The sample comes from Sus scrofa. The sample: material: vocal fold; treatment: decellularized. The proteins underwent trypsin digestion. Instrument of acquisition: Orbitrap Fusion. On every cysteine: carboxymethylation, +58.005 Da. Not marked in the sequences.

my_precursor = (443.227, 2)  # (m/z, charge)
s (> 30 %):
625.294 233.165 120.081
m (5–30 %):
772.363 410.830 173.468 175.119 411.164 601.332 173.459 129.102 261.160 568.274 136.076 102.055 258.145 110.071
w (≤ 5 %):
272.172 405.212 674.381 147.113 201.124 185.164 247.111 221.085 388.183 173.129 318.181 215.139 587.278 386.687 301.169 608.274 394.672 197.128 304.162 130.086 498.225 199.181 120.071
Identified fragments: 175.119 is y1 +R; 304.162 is y2 +E; 405.212 is y3 +T; 568.274 is y4 +Y; 625.294 is y5 +G; 772.363 is y6 +F; 386.687 is y6++; 261.160 is b2 +LF; 318.181 is b3 +G; 388.183 is y3-NH3; 608.274 is y5-NH3; 233.165 is a2; 102.055 is imm. E; 120.081 is imm. F; 136.076 is imm. Y
Assignment: LFGYTER (0.99)
Modified residues: none; Backbone bonds with an ion: 6 of 6; Order taken from the database: none